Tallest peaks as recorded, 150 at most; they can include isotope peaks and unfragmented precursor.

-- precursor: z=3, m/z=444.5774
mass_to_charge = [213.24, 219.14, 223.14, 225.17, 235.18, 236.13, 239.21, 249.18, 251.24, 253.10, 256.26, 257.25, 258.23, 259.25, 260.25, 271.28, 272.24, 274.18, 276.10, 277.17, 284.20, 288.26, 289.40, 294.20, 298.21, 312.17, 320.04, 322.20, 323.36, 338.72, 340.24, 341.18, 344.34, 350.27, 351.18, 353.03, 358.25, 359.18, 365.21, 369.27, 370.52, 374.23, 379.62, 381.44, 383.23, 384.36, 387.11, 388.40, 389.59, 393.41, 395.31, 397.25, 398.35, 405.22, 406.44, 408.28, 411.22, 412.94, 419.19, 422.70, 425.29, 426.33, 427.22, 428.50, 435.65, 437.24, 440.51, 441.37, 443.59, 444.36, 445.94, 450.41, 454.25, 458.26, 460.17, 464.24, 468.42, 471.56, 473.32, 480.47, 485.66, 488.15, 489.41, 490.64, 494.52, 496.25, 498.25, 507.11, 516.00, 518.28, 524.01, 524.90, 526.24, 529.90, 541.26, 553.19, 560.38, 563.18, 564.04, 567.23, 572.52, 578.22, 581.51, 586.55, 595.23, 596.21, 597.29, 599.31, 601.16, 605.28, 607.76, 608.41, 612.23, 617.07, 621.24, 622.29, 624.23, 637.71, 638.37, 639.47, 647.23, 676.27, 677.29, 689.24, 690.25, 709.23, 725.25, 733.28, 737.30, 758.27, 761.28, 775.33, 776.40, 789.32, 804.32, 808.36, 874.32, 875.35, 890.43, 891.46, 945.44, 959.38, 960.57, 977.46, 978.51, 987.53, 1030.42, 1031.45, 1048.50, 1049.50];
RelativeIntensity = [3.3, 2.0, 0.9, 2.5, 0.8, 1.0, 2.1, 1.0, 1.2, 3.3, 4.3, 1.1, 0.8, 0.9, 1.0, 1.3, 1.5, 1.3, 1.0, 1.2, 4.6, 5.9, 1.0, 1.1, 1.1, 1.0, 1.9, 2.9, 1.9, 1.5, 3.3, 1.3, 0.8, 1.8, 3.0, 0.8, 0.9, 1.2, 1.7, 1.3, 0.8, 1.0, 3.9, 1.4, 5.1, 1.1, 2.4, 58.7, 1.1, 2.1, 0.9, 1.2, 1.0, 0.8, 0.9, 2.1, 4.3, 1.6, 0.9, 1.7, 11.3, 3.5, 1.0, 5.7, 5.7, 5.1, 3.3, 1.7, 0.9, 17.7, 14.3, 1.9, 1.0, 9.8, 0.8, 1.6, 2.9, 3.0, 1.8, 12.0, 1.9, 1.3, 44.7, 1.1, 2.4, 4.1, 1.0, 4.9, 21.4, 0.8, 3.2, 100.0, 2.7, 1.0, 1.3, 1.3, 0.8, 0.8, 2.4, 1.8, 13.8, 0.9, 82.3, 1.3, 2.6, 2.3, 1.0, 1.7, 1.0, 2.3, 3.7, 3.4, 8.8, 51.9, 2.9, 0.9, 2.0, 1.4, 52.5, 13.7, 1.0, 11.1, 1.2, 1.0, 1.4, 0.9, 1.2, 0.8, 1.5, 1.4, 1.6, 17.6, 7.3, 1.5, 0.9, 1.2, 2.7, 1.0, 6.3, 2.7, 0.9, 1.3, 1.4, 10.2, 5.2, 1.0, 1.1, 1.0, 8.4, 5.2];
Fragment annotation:
* 288.26 = y2 +IR
* 425.29 = y3 +H
* 638.37 = y6 +GGV
* 775.33 = y7 +H
* 388.40 = y7++
* 890.43 = y8 +D
* 977.46 = y9 +S
* 489.41 = y9++
* 1048.50 = y10 +A
* 524.90 = y10++
* 581.51 = y11++ +I
* 617.07 = y12++ +A
* 284.20 = b3 +VAI
* 480.47 = y9-H2O++
* 516.00 = y10-H2O++
* 572.52 = y11-H2O++
* 676.27 = b7-H2O
* 256.26 = a3
* 426.33 = y3 M+1
* 639.47 = y6 M+1
* 677.29 = b7-H2O M+1
* 776.40 = y7 M+1
* 891.46 = y8 M+1
* 978.51 = y9 M+1
* 1049.50 = y10 M+1
Peptide matches: {"VAIASDHGGVHIR": "99%"}
Mods: none
Precursor mass error: -0.2 ppm
Cleavages seen: 9 of 12
From protein: Putative sugar phosphate isomerase YwlF (ywlF, P39156)
Taxon: Bacillus subtilis
Order not fixed by the main ion series: G8-V10, I12-R13

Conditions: Sampled organism(s): Bacillus subtilis subsp. subtilis NCIB 3610 = ATCC 6051 = DSM 10. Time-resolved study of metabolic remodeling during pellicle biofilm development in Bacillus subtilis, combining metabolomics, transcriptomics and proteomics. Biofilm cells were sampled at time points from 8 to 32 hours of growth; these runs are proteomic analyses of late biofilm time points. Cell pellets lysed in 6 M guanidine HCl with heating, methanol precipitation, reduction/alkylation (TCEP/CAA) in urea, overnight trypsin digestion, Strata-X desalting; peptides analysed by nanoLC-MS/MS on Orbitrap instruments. Sample conditions: strain: NCIB 3610; material: pellicle biofilm cells; time: 28 h. Enzymatic digestion was performed using trypsin. Fragmented using HCD. Low-resolution MS/MS; allow 0.5 m/z on fragment masses.